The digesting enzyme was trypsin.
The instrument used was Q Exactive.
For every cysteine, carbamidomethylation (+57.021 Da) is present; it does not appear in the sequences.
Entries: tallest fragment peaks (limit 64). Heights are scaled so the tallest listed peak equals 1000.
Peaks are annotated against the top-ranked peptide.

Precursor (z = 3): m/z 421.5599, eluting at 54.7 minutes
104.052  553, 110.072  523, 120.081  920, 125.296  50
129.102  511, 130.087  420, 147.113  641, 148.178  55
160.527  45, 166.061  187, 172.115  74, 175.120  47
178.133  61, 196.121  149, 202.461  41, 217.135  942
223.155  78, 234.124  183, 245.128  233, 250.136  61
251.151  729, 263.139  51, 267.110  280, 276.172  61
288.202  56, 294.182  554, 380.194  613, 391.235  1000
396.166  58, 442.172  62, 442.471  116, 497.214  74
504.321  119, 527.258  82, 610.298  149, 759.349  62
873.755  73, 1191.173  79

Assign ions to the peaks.
147.11 -> y1 | 294.18 -> y2 | 391.24 -> y3 | 196.12 -> y3^2 | 504.32 -> y4 | 251.15 -> b2 | 380.19 -> b3 | 527.26 -> b4 | 759.35 -> b6 | 129.10 -> y1-H2O | 130.09 -> y1-NH3 | 276.17 -> y2-H2O | 610.30 -> b5-H2O | 223.16 -> a2 | 217.14 -> internal-PF-CO | 245.13 -> internal-PF | 267.11 -> internal-HE | 104.05 -> immonium M | 110.07 -> immonium H | 120.08 -> immonium F

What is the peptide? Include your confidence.
LHEFTMLPFK - confident, 99%

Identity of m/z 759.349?
The peak at m/z 759.349 comes from b6, that is, the first 6 residues (LHEFTM), charge 1+.